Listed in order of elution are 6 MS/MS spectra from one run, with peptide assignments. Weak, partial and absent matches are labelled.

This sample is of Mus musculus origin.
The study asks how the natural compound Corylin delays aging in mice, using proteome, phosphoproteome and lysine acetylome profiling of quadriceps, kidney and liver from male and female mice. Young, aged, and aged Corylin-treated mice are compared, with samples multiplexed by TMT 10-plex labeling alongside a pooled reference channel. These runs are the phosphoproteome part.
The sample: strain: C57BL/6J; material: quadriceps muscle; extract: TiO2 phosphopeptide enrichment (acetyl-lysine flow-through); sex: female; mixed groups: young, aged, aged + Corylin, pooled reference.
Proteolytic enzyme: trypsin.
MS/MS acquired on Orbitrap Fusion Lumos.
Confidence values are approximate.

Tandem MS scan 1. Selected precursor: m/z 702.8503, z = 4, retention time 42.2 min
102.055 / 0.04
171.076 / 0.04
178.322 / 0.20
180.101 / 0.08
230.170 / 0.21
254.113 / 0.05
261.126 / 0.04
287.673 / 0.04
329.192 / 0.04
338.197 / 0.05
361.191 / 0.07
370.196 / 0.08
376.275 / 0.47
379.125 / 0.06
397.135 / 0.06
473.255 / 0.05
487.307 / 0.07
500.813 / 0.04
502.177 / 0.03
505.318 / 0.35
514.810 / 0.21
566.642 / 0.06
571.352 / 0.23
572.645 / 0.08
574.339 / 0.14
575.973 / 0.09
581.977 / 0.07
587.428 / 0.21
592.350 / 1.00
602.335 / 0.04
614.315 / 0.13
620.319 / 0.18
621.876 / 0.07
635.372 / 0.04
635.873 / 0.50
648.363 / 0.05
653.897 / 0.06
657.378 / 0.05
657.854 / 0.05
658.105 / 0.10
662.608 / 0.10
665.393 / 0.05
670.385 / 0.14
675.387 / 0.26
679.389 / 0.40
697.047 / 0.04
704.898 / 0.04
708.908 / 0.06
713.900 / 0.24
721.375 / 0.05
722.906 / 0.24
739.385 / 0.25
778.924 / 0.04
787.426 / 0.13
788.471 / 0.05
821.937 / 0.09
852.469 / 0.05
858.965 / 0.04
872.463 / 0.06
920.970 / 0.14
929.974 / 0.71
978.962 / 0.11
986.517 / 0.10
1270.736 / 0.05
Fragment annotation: 102.055 [immonium E], 230.170 [tag ion], 261.126 [int(LM[Oxidation])], 287.673 [y3-H2O²⁺], 338.197 [y4-CH4SO²⁺], 361.191 [y4-H2O²⁺], 370.196 [y4²⁺], 376.275 [y1], 487.307 [y2-H2O], 505.318 [y2], 514.810 [b6²⁺], 571.352 [b7²⁺], 574.339 [y3-H2O], 587.428 [b1], 592.350 [y3], 635.873 [b8²⁺], 670.385 [b9-H2O²⁺], 675.387 [y4-CH4SO], 679.389 [b9²⁺], 713.900 [b10-H3PO4²⁺], 721.375 [y4-H2O], 739.385 [y4], 788.471 [y5-CH4SO], 821.937 [b12-H3PO4²⁺], 852.469 [y5], 872.463 [b13-H3PO4²⁺], 929.974 [b14-H3PO4²⁺], 978.962 [b14²⁺], 986.517 [b15-H3PO4²⁺], 1270.736 [b8]
Sequence: [TMT6plex]-K[TMT6plex]PGTGQ[Deamidated]LESS[Phospho]ESTDLM[Oxidation]SEK[TMT6plex] (0.90)
Mods: a TMT 6/10/11-plex tag on the N-terminus, a TMT 6/10/11-plex tag on K1, deamidation on Q6, phosphorylation on S10, oxidation on M16 and a TMT 6/10/11-plex tag on K19; Chemical formula: C106[13C]12H198N24[15N]3O46PS; Theoretical neutral mass: 2807.3756 Da; Precursor mass error: -1.3 ppm

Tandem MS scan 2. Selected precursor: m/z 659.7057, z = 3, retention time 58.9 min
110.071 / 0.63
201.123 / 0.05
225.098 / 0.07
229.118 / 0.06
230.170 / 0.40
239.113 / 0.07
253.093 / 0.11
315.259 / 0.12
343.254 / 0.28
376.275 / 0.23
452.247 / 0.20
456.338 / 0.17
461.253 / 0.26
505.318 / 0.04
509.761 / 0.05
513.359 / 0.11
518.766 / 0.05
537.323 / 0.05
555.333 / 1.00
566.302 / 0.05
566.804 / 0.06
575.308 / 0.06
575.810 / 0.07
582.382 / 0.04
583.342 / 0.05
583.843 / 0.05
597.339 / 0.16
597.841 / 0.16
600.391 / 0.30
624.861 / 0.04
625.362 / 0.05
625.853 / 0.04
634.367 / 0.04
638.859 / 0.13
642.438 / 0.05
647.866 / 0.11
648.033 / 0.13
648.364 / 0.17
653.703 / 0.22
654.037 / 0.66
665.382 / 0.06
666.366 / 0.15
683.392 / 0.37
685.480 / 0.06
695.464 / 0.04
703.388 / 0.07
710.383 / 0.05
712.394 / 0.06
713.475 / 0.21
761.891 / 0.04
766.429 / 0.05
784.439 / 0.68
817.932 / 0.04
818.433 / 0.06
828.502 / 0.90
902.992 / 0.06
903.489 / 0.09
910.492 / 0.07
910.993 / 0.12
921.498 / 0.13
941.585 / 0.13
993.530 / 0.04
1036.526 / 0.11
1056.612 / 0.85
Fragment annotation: none made
Sequence: none found

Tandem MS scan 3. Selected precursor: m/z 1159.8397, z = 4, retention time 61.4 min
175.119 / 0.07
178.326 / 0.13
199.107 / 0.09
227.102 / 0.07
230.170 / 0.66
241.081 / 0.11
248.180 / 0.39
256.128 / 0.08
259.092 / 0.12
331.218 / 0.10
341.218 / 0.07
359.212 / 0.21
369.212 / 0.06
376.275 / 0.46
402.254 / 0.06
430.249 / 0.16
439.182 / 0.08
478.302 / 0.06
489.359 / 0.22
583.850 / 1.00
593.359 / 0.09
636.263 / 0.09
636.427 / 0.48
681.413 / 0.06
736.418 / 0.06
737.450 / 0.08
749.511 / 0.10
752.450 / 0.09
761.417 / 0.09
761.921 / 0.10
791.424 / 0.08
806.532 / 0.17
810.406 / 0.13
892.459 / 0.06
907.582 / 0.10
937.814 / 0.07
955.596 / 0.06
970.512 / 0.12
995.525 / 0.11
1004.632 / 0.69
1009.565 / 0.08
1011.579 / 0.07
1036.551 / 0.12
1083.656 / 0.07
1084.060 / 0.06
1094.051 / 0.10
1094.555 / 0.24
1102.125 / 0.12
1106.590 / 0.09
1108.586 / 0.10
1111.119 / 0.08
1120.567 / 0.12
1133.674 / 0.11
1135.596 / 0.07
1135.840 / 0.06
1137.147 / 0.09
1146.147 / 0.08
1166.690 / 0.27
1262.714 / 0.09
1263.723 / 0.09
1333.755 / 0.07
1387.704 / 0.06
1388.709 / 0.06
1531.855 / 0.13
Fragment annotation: 199.107 [int(PT)], 227.102 [int(PE)], 230.170 [tag ion], 241.081 [int(EE-H2O)], 256.128 [int(PTG)], 259.092 [int(EE)], 331.218 [a1], 359.212 [b1], 369.212 [int(PTGI)], 376.275 [y1], 402.254 [a2], 430.249 [b2], 439.182 [int(PPED)], 478.302 [b5²⁺], 489.359 [y2], 583.850 [b7-H3PO4²⁺], 636.427 [y3], 681.413 [int(EPPK[TMT6plex])], 749.511 [y4], 752.450 [int(PPK[TMT6plex]EA)], 761.417 [b10-H3PO4²⁺], 761.921 [b10-H3PO4²⁺+i], 806.532 [y5], 810.406 [b10²⁺], 907.582 [y6], 955.596 [b5], 1004.632 [y7], 1083.656 [b6], 1084.060 [y18-H3PO4²⁺], 1133.674 [y8], 1137.147 [b15-H3PO4²⁺], 1166.690 [b7-H3PO4], 1262.714 [y9], 1263.723 [y9+i], 1333.755 [y10], 1531.855 [y12]
Sequence: [TMT6plex]-EAPAK[TMT6plex]QT[Phospho]PEEPPK[TMT6plex]EAPPEDQS[Phospho]PTAEEPTGIFLK[TMT6plex] via the M+1 peak (0.95)
Mods: a TMT 6/10/11-plex tag on the N-terminus, a TMT 6/10/11-plex tag on K5, phosphorylation on T7, a TMT 6/10/11-plex tag on K13, phosphorylation on S21 and a TMT 6/10/11-plex tag on K33; Chemical formula: C189[13C]16H326N42[15N]4O70P2; Theoretical neutral mass: 4634.3257 Da; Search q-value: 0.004

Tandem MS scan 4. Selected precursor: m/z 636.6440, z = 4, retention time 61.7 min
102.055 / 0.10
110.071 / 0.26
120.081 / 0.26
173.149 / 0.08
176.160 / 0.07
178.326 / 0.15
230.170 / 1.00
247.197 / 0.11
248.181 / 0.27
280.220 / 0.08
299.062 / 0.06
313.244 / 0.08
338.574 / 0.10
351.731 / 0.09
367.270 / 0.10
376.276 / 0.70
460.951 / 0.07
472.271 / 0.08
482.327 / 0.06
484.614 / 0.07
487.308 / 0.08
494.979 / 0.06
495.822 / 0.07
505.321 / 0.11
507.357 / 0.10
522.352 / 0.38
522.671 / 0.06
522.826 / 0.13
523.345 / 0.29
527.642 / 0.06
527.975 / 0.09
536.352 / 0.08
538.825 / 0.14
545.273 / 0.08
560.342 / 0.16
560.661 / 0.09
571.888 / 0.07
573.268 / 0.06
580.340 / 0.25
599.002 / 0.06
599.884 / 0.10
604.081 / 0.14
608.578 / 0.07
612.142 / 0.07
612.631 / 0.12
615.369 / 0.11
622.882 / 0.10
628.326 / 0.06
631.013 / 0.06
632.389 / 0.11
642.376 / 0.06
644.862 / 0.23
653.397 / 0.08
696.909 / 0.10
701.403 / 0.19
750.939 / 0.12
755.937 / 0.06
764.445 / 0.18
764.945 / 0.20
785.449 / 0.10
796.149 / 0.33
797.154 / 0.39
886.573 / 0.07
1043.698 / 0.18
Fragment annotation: 102.055 [immonium E], 230.170 [tag ion], 367.270 [y2²⁺], 376.276 [y1], 522.352 [y5²⁺], 522.826 [b5²⁺], 571.888 [y6²⁺], 580.340 [b6²⁺], 632.389 [precursor-NH3⁴⁺], 644.862 [b7²⁺], 701.403 [b8²⁺], 750.939 [b9²⁺], 785.449 [b10²⁺], 1043.698 [y5]
Sequence: [TMT6plex]-SK[TMT6plex]QLEDELVS[Dehydrated]LQK[TMT6plex]K[TMT6plex] (0.90)
Mods: a TMT 6/10/11-plex tag on the N-terminus, a TMT 6/10/11-plex tag on K2, dehydration on S10, a TMT 6/10/11-plex tag on K13 and a TMT 6/10/11-plex tag on K14; Chemical formula: C103[13C]16H203N23[15N]4O32; Theoretical neutral mass: 2542.5506 Da; Precursor mass error: -1.4 ppm; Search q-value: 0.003

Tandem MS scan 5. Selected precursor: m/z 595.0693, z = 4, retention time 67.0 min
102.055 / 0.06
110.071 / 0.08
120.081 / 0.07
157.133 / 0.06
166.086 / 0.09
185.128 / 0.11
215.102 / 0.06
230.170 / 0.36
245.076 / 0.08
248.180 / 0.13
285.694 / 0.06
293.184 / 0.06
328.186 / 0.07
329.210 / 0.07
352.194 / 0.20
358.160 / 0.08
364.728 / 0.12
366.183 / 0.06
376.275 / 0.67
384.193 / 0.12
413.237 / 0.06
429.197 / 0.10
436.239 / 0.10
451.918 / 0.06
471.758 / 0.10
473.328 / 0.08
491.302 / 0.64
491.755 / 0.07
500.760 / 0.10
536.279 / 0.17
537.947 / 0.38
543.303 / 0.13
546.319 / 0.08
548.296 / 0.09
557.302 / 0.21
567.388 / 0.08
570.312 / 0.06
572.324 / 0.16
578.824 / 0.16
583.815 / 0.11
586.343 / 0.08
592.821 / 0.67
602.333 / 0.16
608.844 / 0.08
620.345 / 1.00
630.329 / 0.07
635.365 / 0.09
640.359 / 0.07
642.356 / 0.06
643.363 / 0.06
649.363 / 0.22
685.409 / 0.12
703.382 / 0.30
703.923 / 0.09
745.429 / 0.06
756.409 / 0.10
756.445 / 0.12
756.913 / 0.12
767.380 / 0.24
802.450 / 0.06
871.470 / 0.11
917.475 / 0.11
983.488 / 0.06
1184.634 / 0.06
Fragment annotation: 102.055 [immonium E], 230.170 [tag ion], 376.275 [y1], 572.324 [b3], 643.363 [b4], 756.409 [b11²⁺], 756.445 [b5], 756.913 [b11²⁺+i], 871.470 [b6]
Sequence: [TMT6plex]-LNDALDRLEELC[Methylthio]PELK[TMT6plex] via the M+2 peak (0.75); else none of these (0.25)

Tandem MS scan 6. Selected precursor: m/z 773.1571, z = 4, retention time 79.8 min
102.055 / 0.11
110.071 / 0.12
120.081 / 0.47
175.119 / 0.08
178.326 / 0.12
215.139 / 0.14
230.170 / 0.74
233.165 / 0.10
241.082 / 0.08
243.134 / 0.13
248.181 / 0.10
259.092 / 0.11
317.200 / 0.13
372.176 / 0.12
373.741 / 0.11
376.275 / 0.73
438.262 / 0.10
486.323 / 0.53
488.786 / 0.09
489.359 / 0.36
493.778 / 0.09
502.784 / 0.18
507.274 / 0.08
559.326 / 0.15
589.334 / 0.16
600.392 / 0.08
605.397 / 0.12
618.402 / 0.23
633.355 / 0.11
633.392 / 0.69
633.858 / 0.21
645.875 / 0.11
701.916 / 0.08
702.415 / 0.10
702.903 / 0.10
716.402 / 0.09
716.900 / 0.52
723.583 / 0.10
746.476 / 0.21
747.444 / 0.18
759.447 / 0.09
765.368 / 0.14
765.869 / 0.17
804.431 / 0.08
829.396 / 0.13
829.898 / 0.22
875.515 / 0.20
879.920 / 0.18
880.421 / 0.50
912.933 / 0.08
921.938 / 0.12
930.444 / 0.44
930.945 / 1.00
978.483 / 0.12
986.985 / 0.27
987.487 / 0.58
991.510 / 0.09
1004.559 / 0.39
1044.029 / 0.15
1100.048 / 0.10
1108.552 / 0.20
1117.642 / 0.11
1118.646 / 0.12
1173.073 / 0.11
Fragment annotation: 102.055 [immonium E], 120.081 [immonium F], 215.139 [int(LT)], 230.170 [tag ion], 241.082 [int(EE-H2O)], 243.134 [int(LE)], 259.092 [int(EE)], 317.200 [b3²⁺], 372.176 [int(LEE)], 373.741 [b4²⁺], 376.275 [y1], 438.262 [b5²⁺], 486.323 [b2], 489.359 [y2], 493.778 [b6-H2O²⁺], 502.784 [b6²⁺], 559.326 [b7²⁺], 600.392 [y3-H2O], 605.397 [a3], 618.402 [y3], 633.355 [y8²⁺], 633.392 [b3], 746.476 [b4], 747.444 [y4], 765.368 [y10²⁺], 765.869 [y10²⁺+i], 829.396 [y11²⁺], 829.898 [y11²⁺+i], 875.515 [b5], 879.920 [y12²⁺], 921.938 [y13-NH3²⁺], 930.444 [y13²⁺], 986.985 [y14²⁺], 987.487 [y14²⁺+i], 1004.559 [b6], 1117.642 [b7], 1118.646 [b7+i]
Sequence: K[TMT6plex]QFLEELLTTQC[Methylthio]DRFSQEEIK[TMT6plex] (0.98)
Mods: a TMT 6/10/11-plex tag on K1, methylthio (MMTS) blocking on C12 and a TMT 6/10/11-plex tag on K21; Chemical formula: C130[13C]8H223N31[15N]2O42S2; Theoretical neutral mass: 3088.5979 Da; Precursor mass error: +0.5 ppm; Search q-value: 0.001